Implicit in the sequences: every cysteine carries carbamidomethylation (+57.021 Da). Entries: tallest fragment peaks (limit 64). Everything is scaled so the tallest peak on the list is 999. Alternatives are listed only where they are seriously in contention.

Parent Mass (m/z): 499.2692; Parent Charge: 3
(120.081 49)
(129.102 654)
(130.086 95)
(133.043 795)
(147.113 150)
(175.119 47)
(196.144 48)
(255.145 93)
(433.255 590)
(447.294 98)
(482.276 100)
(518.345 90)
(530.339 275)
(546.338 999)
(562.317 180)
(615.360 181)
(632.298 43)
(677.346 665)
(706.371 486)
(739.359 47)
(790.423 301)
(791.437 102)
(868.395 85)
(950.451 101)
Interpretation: RYLLCLDDTAKK (prob. 0.99)
Precursor error: -0.5 ppm | Intensity explained: 83% | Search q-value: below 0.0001 | Species: Pseudomonas putida
Peak annotations: 129.102 (y1-H2O), 130.086 (y1-NH3), 133.043 (C(cam) immonium), 147.113 (y1), 433.255 (b3), 447.294 (y4), 518.345 (a4), 546.338 (b4), 562.317 (y5), 677.346 (y6), 706.371 (b5), 790.423 (y7), 950.451 (y8)

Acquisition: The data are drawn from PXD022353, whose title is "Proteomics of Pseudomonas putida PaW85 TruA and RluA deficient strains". The sample under study is from Pseudomonas putida KT2440. Protease used: trypsin. MS instrument: LTQ Orbitrap XL.